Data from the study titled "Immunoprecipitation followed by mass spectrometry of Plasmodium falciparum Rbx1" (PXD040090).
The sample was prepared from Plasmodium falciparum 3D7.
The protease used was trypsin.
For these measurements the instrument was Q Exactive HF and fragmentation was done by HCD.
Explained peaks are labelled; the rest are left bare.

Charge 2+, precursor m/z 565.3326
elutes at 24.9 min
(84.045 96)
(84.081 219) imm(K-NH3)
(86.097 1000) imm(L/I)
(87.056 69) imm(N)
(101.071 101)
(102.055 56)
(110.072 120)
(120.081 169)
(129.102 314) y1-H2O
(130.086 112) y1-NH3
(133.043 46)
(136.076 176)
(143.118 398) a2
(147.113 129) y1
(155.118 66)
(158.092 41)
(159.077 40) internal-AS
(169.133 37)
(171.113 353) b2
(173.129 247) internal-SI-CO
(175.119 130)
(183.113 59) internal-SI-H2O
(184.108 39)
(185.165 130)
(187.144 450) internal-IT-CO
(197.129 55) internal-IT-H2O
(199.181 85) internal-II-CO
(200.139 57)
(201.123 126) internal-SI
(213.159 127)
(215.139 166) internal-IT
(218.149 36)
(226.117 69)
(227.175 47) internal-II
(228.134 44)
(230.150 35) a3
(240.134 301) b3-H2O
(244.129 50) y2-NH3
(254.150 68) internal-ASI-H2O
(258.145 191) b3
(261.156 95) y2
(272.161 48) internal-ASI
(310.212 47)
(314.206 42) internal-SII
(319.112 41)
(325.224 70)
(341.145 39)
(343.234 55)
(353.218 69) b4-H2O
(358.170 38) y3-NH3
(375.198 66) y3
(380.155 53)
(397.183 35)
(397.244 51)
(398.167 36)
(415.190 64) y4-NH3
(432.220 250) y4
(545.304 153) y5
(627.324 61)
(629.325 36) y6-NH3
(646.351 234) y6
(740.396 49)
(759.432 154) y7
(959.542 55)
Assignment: VASIITLGNNK, probability 0.99
Elemental formula: C49H88N14O16
Theoretical neutral mass: 1128.6503 Da
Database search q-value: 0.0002